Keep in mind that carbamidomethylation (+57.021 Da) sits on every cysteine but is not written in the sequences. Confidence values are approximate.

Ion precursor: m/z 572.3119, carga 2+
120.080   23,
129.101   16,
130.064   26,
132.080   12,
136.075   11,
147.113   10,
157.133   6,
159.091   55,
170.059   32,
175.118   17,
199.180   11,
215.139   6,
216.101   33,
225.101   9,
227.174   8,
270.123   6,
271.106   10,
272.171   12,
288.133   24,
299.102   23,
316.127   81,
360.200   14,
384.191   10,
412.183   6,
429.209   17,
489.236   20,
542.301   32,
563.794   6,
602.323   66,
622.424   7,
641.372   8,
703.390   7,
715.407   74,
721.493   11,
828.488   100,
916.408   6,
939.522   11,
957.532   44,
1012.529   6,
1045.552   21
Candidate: WEIIIENAR - 0.99
Modifications: none
Formula: C52H82N14O15
Monoisotopic mass: 1142.6084 Da
Precursor mass error: +0.7 ppm
Protein match: Laminin-like protein lam-2 (lam-2, Q18823)
Residues: 1152-1160
Species: Caenorhabditis elegans
Measured neutral mass: 1142.609 Da
Peak assignments:
120.080   23 n/a,
129.101   16 n/a,
130.064   26 n/a,
132.080   12 n/a,
136.075   11 n/a,
147.113   10 n/a,
157.133   6 n/a,
159.091   55 imm. W,
170.059   32 n/a,
175.118   17 y1,
199.180   11 int(II-CO),
215.139   6 n/a,
216.101   33 n/a,
225.101   9 n/a,
227.174   8 int(II),
270.123   6 n/a,
271.106   10 n/a,
272.171   12 n/a,
288.133   24 a2,
299.102   23 n/a,
316.127   81 b2,
360.200   14 y3,
384.191   10 n/a,
412.183   6 n/a,
429.209   17 b3,
489.236   20 y4,
542.301   32 b4,
563.794   6 precursor-NH3(2+),
602.323   66 y5,
622.424   7 n/a,
641.372   8 n/a,
703.390   7 n/a,
715.407   74 y6,
721.493   11 n/a,
828.488   100 y7,
916.408   6 n/a,
939.522   11 y8-H2O,
957.532   44 y8,
1012.529   6 n/a,
1045.552   21 n/a

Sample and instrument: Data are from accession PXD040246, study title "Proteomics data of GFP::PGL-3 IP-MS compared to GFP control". Sample: Caenorhabditis elegans. Sample details: material: embryos; treatment: heat stress (26 °C); extract: GFP-Trap immunoprecipitation. Digestion protease: trypsin. The instrument in this experiment was Orbitrap Exploris 480; ions were fragmented by HCD.